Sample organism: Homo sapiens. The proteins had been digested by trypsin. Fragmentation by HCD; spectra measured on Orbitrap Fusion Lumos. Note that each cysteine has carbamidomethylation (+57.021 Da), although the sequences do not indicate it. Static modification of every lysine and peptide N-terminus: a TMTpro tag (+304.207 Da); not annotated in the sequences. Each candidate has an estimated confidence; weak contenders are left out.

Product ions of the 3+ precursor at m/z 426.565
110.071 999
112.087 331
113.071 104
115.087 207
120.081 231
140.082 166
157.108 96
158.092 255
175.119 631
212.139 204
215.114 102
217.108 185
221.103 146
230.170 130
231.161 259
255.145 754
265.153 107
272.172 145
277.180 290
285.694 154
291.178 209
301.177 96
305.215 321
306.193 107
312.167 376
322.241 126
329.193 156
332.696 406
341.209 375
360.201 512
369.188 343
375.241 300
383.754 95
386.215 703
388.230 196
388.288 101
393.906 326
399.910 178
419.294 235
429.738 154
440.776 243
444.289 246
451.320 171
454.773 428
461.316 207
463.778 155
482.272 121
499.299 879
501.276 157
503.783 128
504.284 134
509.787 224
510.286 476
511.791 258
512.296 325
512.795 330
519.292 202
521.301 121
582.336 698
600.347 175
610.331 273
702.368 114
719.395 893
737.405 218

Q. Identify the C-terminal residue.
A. R, that is, arginine.

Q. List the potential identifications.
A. RHT[+79.9663]LGGPR, probability 99%

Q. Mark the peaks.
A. immonium H (110.071), immonium R-NH3 (112.087), y1-H2O (157.108), y1-NH3 (158.092), y1 (175.119), b1²⁺ (231.161), y2-NH3 (255.145), y2 (272.172), b2-NH3²⁺ (291.178), intact tag (305.215), y3-NH3 (312.167), y3 (329.193), b3-H3PO4²⁺ (341.209), y7-H3PO4²⁺ (360.201), y4-NH3 (369.188), y4 (386.215), prec-H3PO4³⁺ (393.906), b6-H3PO4²⁺ (454.773), b1 (461.316), y5-NH3 (482.272), y5 (499.299), y6-H3PO4 (582.336), y7-H3PO4 (719.395)

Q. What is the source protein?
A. Sickle tail protein homolog (KIAA1217, Q5T5P2), residues 66 to 73.

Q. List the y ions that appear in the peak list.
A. y1, y2, y3, y4 and y5.